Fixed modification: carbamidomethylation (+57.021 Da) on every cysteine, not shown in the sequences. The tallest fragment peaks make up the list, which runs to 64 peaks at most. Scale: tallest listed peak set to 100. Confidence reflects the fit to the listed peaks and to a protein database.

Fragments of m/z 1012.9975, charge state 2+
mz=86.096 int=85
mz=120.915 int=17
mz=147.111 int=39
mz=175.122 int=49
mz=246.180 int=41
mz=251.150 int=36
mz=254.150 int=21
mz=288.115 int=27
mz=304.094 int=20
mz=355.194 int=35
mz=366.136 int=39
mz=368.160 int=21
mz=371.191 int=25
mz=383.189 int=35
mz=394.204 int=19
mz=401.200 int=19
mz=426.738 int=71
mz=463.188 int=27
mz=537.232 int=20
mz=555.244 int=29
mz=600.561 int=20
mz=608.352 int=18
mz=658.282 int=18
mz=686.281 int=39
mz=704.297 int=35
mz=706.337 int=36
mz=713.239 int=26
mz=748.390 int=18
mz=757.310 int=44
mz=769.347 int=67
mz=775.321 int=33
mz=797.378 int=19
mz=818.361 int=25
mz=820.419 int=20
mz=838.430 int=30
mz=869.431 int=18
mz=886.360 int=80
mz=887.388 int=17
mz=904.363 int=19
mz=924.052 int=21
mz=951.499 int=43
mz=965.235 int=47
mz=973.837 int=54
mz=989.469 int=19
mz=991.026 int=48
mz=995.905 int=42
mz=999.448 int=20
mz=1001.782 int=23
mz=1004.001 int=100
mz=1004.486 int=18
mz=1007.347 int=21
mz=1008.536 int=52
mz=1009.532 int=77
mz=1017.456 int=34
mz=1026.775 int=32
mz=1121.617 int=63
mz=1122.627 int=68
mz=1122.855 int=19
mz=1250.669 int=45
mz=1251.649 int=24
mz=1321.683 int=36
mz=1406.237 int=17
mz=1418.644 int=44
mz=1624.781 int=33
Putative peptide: EGTIGDMAELGITESFQVK, probability 0.99
Modifications: none | Monoisotopic mass: 2023.9772 Da | Share of listed intensity explained: 52% | Neutral mass: 2023.980 Da | Residues the ladder does not order: E1-T3, G5-M7, T13-E14, S15-Q17
Identified fragments: 86.096 (imm L/I); 147.111 (y1+); 246.180 (y2+); 288.115 (b3+); 304.094 (internal GDM); 371.191 (internal AELG); 383.189 (b4-H2O+); 401.200 (b4+); 555.244 (b6-H2O+); 608.352 (y5+); 686.281 (b7-H2O+); 704.297 (b7+); 757.310 (b8-H2O+); 775.321 (b8+); 820.419 (y7-H2O+); 838.430 (y7+); 869.431 (y16++); 886.360 (b9-H2O+); 904.363 (b9+); 951.499 (y8+); 999.448 (b10-H2O+); 1004.001 (prec-H2O++); 1004.486 (prec-NH3++); 1008.536 (y9+); 1017.456 (b10+); 1121.617 (y10+); 1122.627 (y10+ isotope); 1250.669 (y11+); 1321.683 (y12+); 1624.781 (y15+)

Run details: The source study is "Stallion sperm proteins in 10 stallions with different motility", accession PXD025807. Source organism: Equus caballus. Conditions of this sample: material: spermatozoa; method: reversed-phase UHPLC, positive ESI, Q-TOF, auto MS/MS, label-free. Peptides were produced with trypsin as the protease. Precursors were fragmented using CID.